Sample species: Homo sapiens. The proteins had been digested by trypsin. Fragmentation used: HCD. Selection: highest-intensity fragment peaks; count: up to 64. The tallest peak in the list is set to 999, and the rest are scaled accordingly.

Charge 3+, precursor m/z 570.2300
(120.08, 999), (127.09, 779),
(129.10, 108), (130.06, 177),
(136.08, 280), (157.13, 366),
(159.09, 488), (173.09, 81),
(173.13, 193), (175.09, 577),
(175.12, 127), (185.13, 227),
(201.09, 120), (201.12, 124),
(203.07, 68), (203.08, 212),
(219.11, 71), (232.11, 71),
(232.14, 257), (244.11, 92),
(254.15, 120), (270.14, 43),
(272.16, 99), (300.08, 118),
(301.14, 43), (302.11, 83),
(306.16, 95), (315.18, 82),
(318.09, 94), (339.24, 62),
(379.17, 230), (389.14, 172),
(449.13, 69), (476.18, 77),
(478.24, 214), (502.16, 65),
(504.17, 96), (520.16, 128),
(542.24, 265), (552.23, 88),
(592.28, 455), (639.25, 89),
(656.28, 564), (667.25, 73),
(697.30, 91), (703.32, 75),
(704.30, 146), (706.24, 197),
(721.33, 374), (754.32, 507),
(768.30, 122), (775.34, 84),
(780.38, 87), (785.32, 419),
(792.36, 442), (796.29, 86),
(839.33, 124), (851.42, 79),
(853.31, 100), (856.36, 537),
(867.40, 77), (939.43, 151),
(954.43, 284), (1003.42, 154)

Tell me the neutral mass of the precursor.
1707.668 Da. Working: subtract the proton mass 1.00728 from the m/z, then multiply by 3.

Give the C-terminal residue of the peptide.
R (arginine).

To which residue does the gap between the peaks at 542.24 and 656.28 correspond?
That is a gap of 114.04, so it matches asparagine (N) (residue mass 114.04).

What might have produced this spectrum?
AMDSDWFAENYM(+15.99)GR (0.99)

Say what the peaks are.
120.08 = immonium F, 136.08 = immonium Y, 159.09 = immonium W, 173.09 = int(AE-CO), 175.09 = a2, 175.12 = y1, 201.09 = int(AE), 203.07 = int(DS), 203.08 = b2, 219.11 = int(FA), 232.14 = y2, 300.08 = int(DSD-H2O), 302.11 = int(DW), 315.18 = y3-CH4SO, 318.09 = int(DSD), 379.17 = y3, 389.14 = int(SDW), 449.13 = int(MDSD), 478.24 = y4-CH4SO, 502.16 = b5-H2O, 504.17 = int(DSDW), 542.24 = y4, 592.28 = y5-CH4SO, 639.25 = y5-NH3, 656.28 = y5, 706.24 = b6, 721.33 = y6-CH4SO, 768.30 = y6-NH3, 785.32 = y6, 792.36 = y7-CH4SO, 839.33 = y7-NH3, 853.31 = b7, 856.36 = y7, 939.43 = y8-CH4SO, 1003.42 = y8

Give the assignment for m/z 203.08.
mz=203.08; ion=b2; description=the first 2 residues (AM), charge 1+

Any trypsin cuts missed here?
It has none.